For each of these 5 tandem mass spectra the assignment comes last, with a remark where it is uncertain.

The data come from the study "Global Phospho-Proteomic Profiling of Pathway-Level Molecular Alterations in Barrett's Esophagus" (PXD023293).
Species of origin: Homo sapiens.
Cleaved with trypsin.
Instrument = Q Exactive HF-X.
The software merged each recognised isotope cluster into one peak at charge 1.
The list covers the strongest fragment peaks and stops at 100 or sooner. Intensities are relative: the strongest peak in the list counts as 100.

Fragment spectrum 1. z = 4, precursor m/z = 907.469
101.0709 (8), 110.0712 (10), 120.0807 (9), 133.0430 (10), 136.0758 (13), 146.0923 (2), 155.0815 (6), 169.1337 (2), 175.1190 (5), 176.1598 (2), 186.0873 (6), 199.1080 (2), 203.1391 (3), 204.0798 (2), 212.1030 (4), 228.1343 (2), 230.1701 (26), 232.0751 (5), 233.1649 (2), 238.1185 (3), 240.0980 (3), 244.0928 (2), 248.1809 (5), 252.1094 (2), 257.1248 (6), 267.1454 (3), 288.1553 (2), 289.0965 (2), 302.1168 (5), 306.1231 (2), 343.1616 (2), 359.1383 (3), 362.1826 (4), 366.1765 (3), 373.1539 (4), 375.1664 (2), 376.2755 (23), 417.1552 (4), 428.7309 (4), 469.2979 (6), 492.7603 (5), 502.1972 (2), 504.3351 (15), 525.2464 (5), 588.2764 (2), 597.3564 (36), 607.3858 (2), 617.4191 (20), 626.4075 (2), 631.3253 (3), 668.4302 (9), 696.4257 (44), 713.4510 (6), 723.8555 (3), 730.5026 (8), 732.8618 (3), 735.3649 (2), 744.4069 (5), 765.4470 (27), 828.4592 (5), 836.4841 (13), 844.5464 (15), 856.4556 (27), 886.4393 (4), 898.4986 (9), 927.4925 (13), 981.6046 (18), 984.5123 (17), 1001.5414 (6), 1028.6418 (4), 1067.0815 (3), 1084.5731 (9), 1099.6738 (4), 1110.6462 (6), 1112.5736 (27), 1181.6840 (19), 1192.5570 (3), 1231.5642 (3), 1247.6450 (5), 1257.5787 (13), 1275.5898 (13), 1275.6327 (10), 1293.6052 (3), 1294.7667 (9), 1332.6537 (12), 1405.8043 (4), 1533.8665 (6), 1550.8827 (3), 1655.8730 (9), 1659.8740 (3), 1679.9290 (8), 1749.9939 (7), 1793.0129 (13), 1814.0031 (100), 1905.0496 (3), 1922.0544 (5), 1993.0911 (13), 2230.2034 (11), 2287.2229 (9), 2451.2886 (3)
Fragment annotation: y1 +K[TMT6plex] at 376.2755 | y2 +Q at 504.3351 | y3 +L at 617.4191 | y4 +I at 730.5026 | y5 +N at 844.5464 | y6 +H at 981.6046 | y7 +E at 1110.6462 | y8 +A at 1181.6840 | y9 +I at 1294.7667 | y11 +QQ at 1550.8827 | y12 +E at 1679.9290 | y13 +L at 1793.0129 | y14 +E at 1922.0544 | y15 +A at 1993.0911 | b4 at 713.4510 | b7 +C[Carbamidomethyl]AG at 1001.5414 | y10-NH3 at 1405.8043 | y11-NH3 at 1533.8665 | b2-NH3 at 469.2979 | b3-NH3 at 597.3564 | b4-NH3 at 696.4257 | b5-NH3 at 856.4556 | b5-NH3(2+) at 428.7309 | b6-NH3 at 927.4925 | b7-NH3 at 984.5123 | b7-NH3(2+) at 492.7603 | b8-NH3 at 1112.5736 | b9-NH3 at 1275.6327 | b10-NH3 at 1332.6537 | a1 at 101.0709 | int. GP at 155.0815 | int. GQ at 186.0873 | int. C[Carbamidomethyl]A-CO at 204.0798 | int. GPG at 212.1030 | int. QV at 228.1343 | int. C[Carbamidomethyl]A at 232.0751 | int. HN at 252.1094 | int. QQ at 257.1248 | int. C[Carbamidomethyl]AG at 289.0965 | int. YGPG at 375.1664 | int. C[Carbamidomethyl]AGQ at 417.1552 | immonium H at 110.0712 | immonium C(cam) at 133.0430 | immonium Y at 136.0758 | intact tag at 230.1701
ID: QK[TMT6plex]QVC[Carbamidomethyl]AGQYGPGMAELEQQIAEHNILQK[TMT6plex] - 90%

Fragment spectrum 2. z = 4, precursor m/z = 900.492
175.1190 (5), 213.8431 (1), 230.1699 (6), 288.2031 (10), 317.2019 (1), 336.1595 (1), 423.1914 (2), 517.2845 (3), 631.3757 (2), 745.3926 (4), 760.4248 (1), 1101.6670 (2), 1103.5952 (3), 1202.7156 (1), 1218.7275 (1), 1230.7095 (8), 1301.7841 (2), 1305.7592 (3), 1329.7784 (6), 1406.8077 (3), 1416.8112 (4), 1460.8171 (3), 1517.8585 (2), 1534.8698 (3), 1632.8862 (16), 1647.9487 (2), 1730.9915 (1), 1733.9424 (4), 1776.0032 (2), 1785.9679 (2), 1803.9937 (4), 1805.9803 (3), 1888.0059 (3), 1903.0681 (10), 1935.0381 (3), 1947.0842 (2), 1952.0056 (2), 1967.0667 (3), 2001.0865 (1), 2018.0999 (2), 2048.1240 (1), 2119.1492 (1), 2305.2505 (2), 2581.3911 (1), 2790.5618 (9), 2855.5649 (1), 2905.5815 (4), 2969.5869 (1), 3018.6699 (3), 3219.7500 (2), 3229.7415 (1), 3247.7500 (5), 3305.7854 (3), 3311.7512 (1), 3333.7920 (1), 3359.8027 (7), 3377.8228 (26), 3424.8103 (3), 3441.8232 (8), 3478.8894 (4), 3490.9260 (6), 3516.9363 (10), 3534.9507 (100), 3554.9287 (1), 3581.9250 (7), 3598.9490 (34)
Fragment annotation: y1 +R at 175.1190 | y2 +L at 288.2031 | y5 +ITE at 631.3757 | y6 +E at 760.4248 | y8 +K[TMT6plex]T at 1218.7275 | y9 +S at 1305.7592 | y10 +T at 1406.8077 | y11 +Q at 1534.8698 | y12 +I at 1647.9487 | y15 +TAM[Oxidation] at 1967.0667 | y21 at 2855.5649 | y22 +N at 2969.5869 | b1 +[TMT6plex]-S at 317.2019 | b3 +AE at 517.2845 | b6 +LNK[TMT6plex] at 1101.6670 | b7 +E at 1230.7095 | b8 +V at 1329.7784 | b9 +S at 1416.8112 | b10 +T at 1517.8585 | b11 +N[Deamidated] at 1632.8862 | b12 +T at 1733.9424 | b14 +AM[Oxidation] at 1952.0056 | b24 at 3311.7512 | b25 +L at 3424.8103 | y13-CH4SO at 1730.9915 | y15-CH4SO at 1903.0681 | y16-CH4SO at 2018.0999 | y17-CH4SO at 2119.1492 | y19-CH4SO at 2305.2505 | y22-CH4SO at 2905.5815 | y23-CH4SO at 3018.6699 | b14-CH4SO at 1888.0059 | b15-CH4SO at 2001.0865 | b24-CH4SO at 3247.7500 | a7 at 1202.7156 | a8 at 1301.7841 | precursor at 3598.9490 | intact tag at 230.1699
ID: [TMT6plex]-SAELNK[TMT6plex]EVSTN[Deamidated]TAM[Oxidation]IQTSK[TMT6plex]TEITELR - 99%

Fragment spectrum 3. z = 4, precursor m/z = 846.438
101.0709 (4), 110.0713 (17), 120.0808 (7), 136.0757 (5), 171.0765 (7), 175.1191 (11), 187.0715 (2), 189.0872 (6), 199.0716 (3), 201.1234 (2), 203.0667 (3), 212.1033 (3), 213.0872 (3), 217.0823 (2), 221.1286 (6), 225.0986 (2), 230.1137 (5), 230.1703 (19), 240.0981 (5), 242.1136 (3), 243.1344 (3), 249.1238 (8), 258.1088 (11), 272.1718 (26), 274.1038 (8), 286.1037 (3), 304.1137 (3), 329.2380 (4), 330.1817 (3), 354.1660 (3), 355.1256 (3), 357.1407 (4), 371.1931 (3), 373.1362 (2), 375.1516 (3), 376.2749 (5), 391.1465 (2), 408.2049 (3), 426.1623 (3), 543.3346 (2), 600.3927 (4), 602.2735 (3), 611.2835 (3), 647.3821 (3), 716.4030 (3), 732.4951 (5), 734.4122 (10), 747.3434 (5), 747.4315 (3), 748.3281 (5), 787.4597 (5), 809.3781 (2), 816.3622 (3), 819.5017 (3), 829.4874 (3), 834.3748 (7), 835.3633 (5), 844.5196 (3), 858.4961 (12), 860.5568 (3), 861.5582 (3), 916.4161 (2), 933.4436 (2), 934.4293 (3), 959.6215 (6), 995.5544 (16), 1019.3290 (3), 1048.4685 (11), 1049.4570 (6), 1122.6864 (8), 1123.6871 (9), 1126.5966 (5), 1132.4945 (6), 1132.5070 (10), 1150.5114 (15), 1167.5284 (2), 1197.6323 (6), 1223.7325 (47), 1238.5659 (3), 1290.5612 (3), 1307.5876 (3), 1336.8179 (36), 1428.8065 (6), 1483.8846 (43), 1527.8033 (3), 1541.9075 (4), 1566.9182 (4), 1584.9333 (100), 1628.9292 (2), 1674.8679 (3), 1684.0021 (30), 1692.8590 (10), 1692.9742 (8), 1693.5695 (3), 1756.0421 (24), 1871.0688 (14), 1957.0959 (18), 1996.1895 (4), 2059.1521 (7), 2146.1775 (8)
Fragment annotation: y1 +R at 175.1191 | y4 +SLK[TMT6plex] at 732.4951 | y5 +Q at 860.5568 | y6 +V at 959.6215 | y7 +Y at 1122.6864 | y8 +T at 1223.7325 | y9 +I at 1336.8179 | y10 +F at 1483.8846 | y11 +T at 1584.9333 | y12 +V at 1684.0021 | y15 +SDA at 1957.0959 | b2 +QE at 258.1088 | b3 +L at 371.1931 | b10 at 1167.5284 | b11 +A at 1238.5659 | y11-H2O at 1566.9182 | b2-H2O at 240.0981 | b3-NH3 at 354.1660 | b6-H2O at 747.3434 | b6-NH3 at 748.3281 | b7-H2O at 834.3748 | b7-NH3 at 835.3633 | b8-H2O at 933.4436 | b8-NH3 at 934.4293 | b9-H2O at 1048.4685 | b9-NH3 at 1049.4570 | b10-NH3 at 1150.5114 | b12-H2O at 1307.5876 | a1 at 101.0709 | a2 at 230.1137 | int. ST-H2O at 171.0765 | int. DA at 187.0715 | int. ST at 189.0872 | int. DT-H2O at 199.0716 | int. VT at 201.1234 | int. SD at 203.0667 | int. DT at 217.0823 | int. TF-CO at 221.1286 | int. HS at 225.0986 | int. EL at 243.1344 | int. TF at 249.1238 | int. SDA at 274.1038 | int. TSD-H2O at 286.1037 | int. TSD at 304.1137 | int. DTAS at 375.1516 | int. STSD at 391.1465 | immonium H at 110.0713 | immonium F at 120.0808 | immonium Y at 136.0757 | intact tag at 230.1703 | y5 isotope at 861.5582 | y7 isotope at 1123.6871
ID: QELEQHSVDTASTSDAVTFITYVQSLK[TMT6plex]R - 99%

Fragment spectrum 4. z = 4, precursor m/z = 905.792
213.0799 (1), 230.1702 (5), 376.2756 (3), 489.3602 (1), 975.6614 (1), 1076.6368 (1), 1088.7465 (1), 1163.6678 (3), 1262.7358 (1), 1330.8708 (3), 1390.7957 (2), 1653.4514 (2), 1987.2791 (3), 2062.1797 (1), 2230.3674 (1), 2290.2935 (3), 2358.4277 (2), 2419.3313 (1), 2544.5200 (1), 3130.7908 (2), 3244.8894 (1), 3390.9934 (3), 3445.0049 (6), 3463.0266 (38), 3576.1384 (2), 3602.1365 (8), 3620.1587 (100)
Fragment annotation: b27 at 3445.0049 | b18-NH3(2+) at 1262.7358 | intact tag at 230.1702
ID: [TMT6plex]-SK[TMT6plex]PIPIMPASPQK[TMT6plex]GHAVNLLDVPVPVAR with an M+1 precursor - 30%; [TMT6plex]-HK[TMT6plex]SQHLSNVLMTLTPVSLPPPVK[TMT6plex]RPR - 25%

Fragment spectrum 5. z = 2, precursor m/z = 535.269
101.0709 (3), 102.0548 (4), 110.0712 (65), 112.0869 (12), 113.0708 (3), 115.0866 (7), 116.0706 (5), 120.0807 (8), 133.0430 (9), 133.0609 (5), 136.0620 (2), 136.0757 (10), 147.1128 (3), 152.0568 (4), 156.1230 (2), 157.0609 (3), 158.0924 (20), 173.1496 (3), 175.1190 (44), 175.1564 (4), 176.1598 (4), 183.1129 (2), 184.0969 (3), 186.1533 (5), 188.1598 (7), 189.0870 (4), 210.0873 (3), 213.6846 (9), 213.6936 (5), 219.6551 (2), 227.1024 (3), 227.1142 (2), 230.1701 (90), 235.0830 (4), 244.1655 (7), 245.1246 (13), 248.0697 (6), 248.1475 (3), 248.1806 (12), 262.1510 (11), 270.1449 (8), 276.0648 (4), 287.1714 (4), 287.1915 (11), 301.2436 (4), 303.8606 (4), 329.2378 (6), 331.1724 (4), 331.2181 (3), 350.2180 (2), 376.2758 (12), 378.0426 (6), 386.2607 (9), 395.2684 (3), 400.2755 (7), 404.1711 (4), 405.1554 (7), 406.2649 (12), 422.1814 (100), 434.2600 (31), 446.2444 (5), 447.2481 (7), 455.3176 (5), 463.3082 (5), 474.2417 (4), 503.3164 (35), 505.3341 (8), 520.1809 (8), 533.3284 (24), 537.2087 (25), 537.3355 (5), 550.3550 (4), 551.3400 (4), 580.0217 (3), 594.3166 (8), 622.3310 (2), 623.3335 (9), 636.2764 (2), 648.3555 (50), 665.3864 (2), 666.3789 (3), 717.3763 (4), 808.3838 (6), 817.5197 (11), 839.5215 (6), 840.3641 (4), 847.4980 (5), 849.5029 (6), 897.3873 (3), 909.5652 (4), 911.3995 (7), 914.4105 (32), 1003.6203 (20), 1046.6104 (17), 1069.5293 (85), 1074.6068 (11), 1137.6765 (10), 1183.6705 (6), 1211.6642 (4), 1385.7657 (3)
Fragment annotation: y1 +R at 175.1190 | y2 +S at 262.1510 | y3 +C[Carbamidomethyl] at 422.1814 | y4 +N[Deamidated] at 537.2087 | y5 +V at 636.2764 | b1 +[TMT6plex]-G at 287.1915 | b2 +F at 434.2600 | b3 +V at 533.3284 | b4 +N[Deamidated] at 648.3555 | b5 +C[Carbamidomethyl] at 808.3838 | y1-NH3 at 158.0924 | y2-NH3 at 245.1246 | y3-H2O at 404.1711 | y3-NH3 at 405.1554 | y4-NH3 at 520.1809 | a2 at 406.2649 | a3 at 505.3341 | precursor at 1069.5293 | immonium R-NH3 at 112.0869 | immonium F at 120.0807 | immonium C(cam) at 133.0430 | intact tag at 230.1701
ID: [TMT6plex]-GFVN[Deamidated]C[Carbamidomethyl]SR - 99%